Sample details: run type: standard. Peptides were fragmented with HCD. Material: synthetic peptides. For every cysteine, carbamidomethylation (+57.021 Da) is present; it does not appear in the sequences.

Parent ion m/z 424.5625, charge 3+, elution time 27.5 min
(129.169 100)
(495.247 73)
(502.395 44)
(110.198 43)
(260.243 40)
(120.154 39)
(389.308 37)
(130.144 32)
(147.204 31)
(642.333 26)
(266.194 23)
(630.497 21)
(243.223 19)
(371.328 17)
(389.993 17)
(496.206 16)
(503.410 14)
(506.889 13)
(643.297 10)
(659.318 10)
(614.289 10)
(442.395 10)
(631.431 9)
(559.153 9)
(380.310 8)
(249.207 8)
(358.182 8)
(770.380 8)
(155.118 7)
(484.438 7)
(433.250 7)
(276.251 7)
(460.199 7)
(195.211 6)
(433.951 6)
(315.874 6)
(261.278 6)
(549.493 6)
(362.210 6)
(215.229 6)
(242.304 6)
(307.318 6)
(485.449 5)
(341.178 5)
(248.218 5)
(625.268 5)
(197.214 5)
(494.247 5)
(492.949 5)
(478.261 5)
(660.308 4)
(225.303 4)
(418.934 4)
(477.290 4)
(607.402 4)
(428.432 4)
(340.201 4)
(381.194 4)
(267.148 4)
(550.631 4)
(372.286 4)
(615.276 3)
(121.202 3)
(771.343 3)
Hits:
1. HQNDFKIELK (0.60)
Observed mass: 1270.666 Da
Peak identities: none made